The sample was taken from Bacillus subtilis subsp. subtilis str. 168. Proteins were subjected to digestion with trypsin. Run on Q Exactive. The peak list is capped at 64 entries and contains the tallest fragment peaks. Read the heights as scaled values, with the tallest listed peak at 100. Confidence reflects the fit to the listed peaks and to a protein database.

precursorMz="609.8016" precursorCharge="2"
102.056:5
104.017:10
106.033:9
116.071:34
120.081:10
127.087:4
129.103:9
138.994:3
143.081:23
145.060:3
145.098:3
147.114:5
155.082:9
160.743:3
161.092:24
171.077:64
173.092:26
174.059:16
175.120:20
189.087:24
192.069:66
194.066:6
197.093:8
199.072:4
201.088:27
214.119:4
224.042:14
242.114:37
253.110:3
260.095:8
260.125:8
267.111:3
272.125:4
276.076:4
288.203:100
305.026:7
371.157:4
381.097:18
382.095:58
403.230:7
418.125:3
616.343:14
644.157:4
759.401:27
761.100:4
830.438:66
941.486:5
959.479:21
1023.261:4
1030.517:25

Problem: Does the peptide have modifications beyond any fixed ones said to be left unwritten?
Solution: Yes, the peptide has methylation on E6.

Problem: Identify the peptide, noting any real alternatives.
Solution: STAEAE(me)NVDIR, probability 0.90

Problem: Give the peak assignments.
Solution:
288.203	y2
830.438	y7
171.077	b2-18
242.114	b3-18
201.088	int. AE
759.401	y6
173.092	int. TA
1030.517	y9
161.092	a2
189.087	b2
959.479	y8
175.120	y1
616.343	y5
155.082	int. TA-18
260.125	b3
403.230	y3
102.056	immonium E
272.125	int. AEA
214.119	int. NV
371.157	b4-18
145.098	int. TA-28

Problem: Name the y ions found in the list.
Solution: y1, y2, y3, y5, y6, y7, y8 and y9.

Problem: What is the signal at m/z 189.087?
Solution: The ion at m/z 189.087 is b2, corresponding to the first 2 residues (ST), charge 1+.